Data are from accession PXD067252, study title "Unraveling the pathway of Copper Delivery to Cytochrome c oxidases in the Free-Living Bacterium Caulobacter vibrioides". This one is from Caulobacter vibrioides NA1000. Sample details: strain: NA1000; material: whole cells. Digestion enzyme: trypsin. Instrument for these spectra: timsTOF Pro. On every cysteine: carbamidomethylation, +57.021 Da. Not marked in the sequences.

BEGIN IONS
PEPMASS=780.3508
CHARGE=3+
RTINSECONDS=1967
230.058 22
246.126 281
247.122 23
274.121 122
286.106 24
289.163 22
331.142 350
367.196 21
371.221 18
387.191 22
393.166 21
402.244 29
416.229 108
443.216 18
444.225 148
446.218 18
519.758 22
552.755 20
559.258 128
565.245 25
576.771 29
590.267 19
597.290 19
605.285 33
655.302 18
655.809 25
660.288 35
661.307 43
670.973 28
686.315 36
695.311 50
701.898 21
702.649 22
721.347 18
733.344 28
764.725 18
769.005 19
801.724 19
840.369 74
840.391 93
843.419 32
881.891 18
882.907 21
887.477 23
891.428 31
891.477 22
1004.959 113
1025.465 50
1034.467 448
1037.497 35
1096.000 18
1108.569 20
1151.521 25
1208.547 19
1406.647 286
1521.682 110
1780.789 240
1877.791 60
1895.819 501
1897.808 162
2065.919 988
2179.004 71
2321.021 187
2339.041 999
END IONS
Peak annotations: y2 +NR at 289.163, y3 +L at 402.244, y9 at 1151.521, y10 +G at 1208.547, y11^2+ +T at 655.302, y12 +P at 1406.647, y13 +D at 1521.682, y15^2+ +SA at 840.369, y16 +T at 1780.789, y17 +D at 1895.819, y18^2+ +I at 1004.959, y19 +G at 2065.919, y20 +I at 2179.004, b2 +CI at 274.121, b3 +G at 331.142, b4 +I at 444.225, b5 +D at 559.258, y12-17^2+ at 695.311, y16-18^2+ at 881.891, y17-18 at 1877.791, a2 at 246.126, p at 2339.041, GIDT internal at 387.191, y11^2+ 13C at 655.809
Likeliest peptide: CIGIDTSADPTGDGHNYYLNR, high
PTMs: only the fixed ones; Elemental formula: C98H147N29O36S; Precursor error: +0.9 ppm; Bond coverage: 13 of 20; Protein's organism: Caulobacter vibrioides; Precursor neutral mass: 2338.031 Da; Order not fixed by the main ion series: S7-A8, D13-Y18, N20-R21